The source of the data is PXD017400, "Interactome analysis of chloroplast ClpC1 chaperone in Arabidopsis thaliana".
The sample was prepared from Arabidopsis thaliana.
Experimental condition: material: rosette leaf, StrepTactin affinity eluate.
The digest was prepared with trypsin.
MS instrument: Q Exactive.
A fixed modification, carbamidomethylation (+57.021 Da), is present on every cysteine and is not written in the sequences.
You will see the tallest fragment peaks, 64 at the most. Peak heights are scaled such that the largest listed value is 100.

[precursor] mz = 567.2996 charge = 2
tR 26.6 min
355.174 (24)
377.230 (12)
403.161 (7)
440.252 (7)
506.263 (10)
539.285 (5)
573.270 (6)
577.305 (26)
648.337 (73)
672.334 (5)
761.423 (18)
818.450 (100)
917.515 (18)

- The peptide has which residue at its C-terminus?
  Lysine, symbol K.

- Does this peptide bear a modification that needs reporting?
  Nope.

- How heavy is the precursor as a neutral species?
  Take the m/z, subtract 1.00728, multiply what remains by 2, and you get 1132.585 Da.

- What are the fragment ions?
  - 506.263: y4
- 577.305: y5
- 648.337: y6
- 761.423: y7
- 818.450: y8
- 917.515: y9
- 539.285: b6-H2O

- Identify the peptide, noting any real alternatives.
  * ESVGLAAEMVK (0.99)

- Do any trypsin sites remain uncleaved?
  Missed cleavages: none.

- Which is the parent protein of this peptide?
  (thale cress) hypothetical protein (At3g29240, A0A384KBC8), residues 238 to 248.

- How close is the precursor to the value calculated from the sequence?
  The m/z calculates to 567.2972, so the error is +4.3 ppm.